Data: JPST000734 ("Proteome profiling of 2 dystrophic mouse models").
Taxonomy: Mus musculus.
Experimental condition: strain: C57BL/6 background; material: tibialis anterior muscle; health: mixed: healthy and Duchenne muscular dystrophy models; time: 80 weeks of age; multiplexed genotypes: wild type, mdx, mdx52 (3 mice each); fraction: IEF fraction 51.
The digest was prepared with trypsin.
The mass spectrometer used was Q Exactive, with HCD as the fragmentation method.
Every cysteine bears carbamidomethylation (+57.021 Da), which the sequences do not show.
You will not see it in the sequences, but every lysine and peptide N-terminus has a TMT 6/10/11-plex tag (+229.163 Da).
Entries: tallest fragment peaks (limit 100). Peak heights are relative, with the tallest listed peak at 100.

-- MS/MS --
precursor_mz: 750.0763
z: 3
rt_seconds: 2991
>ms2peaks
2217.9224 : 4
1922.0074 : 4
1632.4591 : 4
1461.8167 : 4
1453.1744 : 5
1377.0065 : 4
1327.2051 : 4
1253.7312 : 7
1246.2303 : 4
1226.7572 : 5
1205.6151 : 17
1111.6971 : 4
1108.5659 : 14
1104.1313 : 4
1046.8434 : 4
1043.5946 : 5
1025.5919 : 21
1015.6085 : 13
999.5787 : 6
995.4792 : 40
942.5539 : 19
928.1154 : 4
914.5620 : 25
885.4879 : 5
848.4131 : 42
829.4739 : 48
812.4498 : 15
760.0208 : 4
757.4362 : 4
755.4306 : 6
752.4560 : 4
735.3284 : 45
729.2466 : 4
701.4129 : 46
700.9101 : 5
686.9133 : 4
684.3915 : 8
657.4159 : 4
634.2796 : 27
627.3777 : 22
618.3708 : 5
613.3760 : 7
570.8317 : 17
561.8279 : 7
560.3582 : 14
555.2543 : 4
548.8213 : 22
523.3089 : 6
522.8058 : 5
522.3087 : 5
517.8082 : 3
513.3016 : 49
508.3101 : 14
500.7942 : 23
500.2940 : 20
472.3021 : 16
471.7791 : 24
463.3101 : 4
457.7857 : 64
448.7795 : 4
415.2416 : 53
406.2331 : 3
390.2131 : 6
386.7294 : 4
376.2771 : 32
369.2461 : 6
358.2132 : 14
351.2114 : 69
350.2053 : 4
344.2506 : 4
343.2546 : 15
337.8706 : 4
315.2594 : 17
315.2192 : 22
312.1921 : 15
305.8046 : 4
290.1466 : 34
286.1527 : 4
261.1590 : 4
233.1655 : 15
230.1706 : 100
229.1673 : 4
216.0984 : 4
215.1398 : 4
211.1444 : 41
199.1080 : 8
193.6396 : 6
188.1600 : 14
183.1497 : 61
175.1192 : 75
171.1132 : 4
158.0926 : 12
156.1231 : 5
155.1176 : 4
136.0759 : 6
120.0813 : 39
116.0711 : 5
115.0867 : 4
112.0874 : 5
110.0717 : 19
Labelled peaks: none
Potential peptides: no peptide assigned
Neutral mass: 2247.207 Da